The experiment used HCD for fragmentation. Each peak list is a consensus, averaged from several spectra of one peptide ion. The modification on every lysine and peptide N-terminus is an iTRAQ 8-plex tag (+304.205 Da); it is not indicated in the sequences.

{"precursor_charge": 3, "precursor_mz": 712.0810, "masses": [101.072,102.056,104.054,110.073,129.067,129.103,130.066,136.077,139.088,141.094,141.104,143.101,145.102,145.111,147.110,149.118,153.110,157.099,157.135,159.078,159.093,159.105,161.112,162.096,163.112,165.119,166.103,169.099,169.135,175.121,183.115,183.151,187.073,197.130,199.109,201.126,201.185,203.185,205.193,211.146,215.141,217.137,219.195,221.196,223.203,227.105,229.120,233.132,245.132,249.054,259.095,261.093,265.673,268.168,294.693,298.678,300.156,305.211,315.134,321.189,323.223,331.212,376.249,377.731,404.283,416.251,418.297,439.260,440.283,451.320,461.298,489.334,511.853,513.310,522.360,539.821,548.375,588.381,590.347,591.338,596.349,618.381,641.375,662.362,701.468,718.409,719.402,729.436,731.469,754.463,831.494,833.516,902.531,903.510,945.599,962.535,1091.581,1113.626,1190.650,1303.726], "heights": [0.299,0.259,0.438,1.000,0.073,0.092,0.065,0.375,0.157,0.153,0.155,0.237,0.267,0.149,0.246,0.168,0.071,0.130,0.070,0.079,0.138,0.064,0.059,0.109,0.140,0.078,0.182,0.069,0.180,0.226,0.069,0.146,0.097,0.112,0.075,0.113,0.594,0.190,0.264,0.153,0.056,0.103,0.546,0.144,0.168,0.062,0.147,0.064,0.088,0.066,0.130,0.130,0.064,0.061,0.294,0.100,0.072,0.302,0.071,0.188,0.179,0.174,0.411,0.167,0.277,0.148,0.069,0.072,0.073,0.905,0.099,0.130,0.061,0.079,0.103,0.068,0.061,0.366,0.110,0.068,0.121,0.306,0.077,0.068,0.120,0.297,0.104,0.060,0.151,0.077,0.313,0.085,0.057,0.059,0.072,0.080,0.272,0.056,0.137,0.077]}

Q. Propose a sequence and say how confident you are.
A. AHQLPVAGVVEAVIDGVR [high]

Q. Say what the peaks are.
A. 101.072: imm Q | 102.056: imm E | 110.073: imm H | 166.103: y3^2 | 175.121: y1 | 305.211: intact tag | 321.189: b3^2 | 331.212: y3 | 376.249: b1 | 377.731: b4^2 | 513.310: b2 | 539.821: b8^2 | 641.375: b3 | 729.436: y7 | 754.463: b4 | 833.516: b5-H2O | 902.531: b15^2 | 1113.626: y11

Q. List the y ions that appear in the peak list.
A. y1, y3, y7 and y11.

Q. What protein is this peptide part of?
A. Adenosine deaminase (add, P22333), residues 107 to 124.

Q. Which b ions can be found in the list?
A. b1, b2, b3, b4, b8 and b15.